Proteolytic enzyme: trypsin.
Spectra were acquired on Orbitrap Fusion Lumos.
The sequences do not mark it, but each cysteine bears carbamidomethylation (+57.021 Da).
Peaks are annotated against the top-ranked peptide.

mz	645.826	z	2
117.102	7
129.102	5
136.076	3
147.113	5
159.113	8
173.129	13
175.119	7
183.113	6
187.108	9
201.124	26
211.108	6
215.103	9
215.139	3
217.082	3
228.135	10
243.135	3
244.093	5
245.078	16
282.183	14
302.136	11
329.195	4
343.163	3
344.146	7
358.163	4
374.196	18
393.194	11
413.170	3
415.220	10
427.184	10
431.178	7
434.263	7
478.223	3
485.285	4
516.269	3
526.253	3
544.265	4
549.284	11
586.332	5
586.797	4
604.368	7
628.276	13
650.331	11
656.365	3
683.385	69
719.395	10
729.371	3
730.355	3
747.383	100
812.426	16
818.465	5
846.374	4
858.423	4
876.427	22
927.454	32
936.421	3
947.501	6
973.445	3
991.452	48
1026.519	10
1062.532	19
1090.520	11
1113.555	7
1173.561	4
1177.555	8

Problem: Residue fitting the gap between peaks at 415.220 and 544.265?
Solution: The observed gap, 129.045, agrees with the residue mass of glutamate (E), 129.043.

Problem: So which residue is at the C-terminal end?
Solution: Residue: arginine (R).

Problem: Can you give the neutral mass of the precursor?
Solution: 1289.637 Da [(m/z − 1.00728) × 2].

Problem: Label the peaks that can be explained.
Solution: 175.119 = y1 +R; 393.194 = y3 +AM[Oxidation]; 549.284 = y5 +GV; 650.331 = y6 +T; 747.383 = y7 +P; 374.196 = y7 2+; 876.427 = y8 +E; 991.452 = y9 +D; 1090.520 = y10 +V; 1177.555 = y11 +S; 201.124 = b2 +LS; 415.220 = b4 +VD; 544.265 = b5 +E; 329.195 = y3-CH4SO; 485.285 = y5-CH4SO; 586.332 = y6-CH4SO; 683.385 = y7-CH4SO; 729.371 = y7-H2O; 730.355 = y7-NH3; 812.426 = y8-CH4SO; 858.423 = y8-H2O; 927.454 = y9-CH4SO; 973.445 = y9-H2O; 1026.519 = y10-CH4SO; 1113.555 = y11-CH4SO; 183.113 = b2-H2O; 282.183 = b3-H2O; 526.253 = b5-H2O; 173.129 = a2; 516.269 = a5; 159.113 = int SV-CO; 187.108 = int SV; 215.103 = int VD; 217.082 = int DE-CO; 228.135 = int GVA; 245.078 = int DE; 302.136 = int SVD; 344.146 = int VDE; 431.178 = int SVDE

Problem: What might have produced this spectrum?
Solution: LSVDEPTGVAM[Oxidation]R
Match confidence: 99%